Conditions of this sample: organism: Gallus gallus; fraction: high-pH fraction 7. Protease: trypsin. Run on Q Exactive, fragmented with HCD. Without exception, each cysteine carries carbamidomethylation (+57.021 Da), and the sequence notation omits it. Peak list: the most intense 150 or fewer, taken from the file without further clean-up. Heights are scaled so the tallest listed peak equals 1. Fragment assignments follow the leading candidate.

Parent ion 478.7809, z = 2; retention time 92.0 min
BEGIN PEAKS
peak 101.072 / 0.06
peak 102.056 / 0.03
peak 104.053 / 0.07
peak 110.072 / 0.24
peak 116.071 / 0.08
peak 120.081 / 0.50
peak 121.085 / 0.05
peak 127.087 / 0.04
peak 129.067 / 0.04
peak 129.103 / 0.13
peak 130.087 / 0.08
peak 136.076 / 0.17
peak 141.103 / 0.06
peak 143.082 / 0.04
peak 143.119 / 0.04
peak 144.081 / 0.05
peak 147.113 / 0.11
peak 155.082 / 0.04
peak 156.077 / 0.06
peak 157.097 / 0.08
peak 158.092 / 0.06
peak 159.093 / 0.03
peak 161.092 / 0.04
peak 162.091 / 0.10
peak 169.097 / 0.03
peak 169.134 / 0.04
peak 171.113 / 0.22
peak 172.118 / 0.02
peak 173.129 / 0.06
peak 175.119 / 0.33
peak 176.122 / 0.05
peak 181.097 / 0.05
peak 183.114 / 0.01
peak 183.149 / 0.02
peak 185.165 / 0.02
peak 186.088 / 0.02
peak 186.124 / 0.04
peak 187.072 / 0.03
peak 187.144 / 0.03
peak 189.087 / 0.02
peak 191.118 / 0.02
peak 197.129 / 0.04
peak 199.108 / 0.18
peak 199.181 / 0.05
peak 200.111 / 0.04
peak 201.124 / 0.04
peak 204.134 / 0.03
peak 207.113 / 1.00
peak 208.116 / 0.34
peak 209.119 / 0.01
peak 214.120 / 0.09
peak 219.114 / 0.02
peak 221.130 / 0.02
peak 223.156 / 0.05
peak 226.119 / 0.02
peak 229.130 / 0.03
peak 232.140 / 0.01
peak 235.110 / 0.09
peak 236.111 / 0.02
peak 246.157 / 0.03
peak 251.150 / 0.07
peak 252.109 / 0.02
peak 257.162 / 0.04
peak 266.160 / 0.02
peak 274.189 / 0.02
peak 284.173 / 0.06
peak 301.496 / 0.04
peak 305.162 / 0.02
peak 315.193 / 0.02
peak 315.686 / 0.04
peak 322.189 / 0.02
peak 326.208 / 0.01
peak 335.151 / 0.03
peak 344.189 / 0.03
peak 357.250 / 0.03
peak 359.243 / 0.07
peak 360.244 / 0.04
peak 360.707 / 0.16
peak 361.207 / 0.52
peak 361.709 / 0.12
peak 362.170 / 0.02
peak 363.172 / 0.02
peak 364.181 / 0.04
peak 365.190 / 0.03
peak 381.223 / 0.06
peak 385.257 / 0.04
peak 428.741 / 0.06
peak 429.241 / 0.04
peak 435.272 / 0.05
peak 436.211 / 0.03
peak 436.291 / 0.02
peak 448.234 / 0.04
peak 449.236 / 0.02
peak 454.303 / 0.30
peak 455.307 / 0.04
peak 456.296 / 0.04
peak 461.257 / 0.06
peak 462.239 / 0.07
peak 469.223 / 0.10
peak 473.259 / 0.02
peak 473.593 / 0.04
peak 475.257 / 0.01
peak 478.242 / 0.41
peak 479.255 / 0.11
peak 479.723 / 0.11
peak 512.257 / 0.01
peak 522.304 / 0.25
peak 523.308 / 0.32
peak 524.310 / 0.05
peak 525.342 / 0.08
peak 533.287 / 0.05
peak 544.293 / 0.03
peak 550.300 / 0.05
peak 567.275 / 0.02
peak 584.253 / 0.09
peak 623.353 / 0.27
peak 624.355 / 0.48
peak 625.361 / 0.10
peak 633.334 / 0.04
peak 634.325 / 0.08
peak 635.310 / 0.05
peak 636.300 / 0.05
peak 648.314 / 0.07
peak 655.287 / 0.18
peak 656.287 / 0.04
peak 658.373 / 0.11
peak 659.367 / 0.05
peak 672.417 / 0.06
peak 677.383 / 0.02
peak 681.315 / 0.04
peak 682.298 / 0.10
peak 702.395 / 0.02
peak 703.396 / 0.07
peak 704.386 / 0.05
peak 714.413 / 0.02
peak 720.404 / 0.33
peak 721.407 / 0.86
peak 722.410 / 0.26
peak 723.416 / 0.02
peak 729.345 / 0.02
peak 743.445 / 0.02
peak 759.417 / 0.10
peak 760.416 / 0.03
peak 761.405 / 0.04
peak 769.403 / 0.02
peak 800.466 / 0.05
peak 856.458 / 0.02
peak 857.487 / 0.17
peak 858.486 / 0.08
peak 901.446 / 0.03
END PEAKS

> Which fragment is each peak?
y1 at 147.11 | y3 at 357.25 | y4 at 454.30 | y5 at 525.34 | y6 at 672.42 | y7 at 743.45 | y8 at 800.47 | y9 at 857.49 | b2 at 157.10 | b3 at 214.12 | y1-NH3 at 130.09 | y4-H2O at 436.29 | a2 at 129.10 | a3 at 186.12 | immonium F at 120.08 | immonium F isotope at 121.09 | y4 isotope at 455.31 | y9 isotope at 858.49

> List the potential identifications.
VGGAFAPPLK 99%